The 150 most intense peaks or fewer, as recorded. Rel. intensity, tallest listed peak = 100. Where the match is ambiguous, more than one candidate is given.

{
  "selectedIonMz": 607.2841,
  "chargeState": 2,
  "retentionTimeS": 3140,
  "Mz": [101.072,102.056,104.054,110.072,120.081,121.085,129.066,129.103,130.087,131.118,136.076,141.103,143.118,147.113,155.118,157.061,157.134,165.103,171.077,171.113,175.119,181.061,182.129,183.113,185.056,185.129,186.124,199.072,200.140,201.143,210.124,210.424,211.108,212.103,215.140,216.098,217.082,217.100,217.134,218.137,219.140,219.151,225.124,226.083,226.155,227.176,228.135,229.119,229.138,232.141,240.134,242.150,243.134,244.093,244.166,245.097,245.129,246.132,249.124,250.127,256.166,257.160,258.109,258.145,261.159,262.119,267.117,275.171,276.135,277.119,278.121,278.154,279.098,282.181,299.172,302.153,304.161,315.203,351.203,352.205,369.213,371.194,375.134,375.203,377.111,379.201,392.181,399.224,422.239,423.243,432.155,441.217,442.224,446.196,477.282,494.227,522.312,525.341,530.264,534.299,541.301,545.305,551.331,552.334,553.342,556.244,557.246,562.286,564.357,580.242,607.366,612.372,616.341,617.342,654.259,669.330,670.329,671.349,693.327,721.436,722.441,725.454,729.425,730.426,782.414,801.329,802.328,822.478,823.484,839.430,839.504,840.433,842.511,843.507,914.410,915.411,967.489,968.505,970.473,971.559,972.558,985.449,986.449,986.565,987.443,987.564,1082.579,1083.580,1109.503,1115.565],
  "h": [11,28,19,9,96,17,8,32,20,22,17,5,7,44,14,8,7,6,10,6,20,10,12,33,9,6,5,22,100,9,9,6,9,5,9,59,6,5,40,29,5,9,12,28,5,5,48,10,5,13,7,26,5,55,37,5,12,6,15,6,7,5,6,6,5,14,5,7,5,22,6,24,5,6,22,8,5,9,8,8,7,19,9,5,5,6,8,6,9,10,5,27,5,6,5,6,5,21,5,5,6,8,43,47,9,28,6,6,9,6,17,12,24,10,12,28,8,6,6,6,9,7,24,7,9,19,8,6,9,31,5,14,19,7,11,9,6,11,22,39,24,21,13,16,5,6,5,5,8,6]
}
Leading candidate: NEMGIIDYMK
Match probability: 0.99
Other possibilities: none
Elemental formula: C52H84N12O17S2 | Calculated mass: 1212.5519 Da | Precursor mass error: +1.5 ppm | Share of listed intensity explained: 26% | Observed mass: 1212.554 Da
Matched peaks: 216.098 a2; 244.093 b2; 147.113 y1; 129.103 y1-18; 839.430 y7; 669.330 y5; 556.244 y4; 226.083 b2-18; 102.056 immonium E; 441.217 y3; 278.154 y2; 970.473 y8; 130.087 y1-17; 104.054 immonium M; 136.076 immonium Y; 840.433 y7 isotope; 375.134 b3; 782.414 y6; 392.181 IDY internal; 302.153 MGI internal; 670.329 y5 isotope; 557.246 y4 isotope; 399.224 GIID internal; 432.155 b4; 245.097 b2 isotope; 217.100 a2 isotope; 442.224 y3 isotope
Probably mixed in: QVFNLSPLAPK (2+, m/z 607.35): 228.135 b2; 244.166 y2; 315.203 y3; 375.203 b3; 525.341 y5; 612.372 y6; 725.454 y7; 839.504 y8; 986.565 y9

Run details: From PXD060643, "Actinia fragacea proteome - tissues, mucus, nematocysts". The sample is from Actinia fragacea. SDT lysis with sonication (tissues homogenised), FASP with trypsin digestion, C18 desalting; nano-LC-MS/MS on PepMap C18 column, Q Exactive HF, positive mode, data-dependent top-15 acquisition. Protease used: trypsin. The spectra come from Q Exactive HF, and fragmentation was by HCD.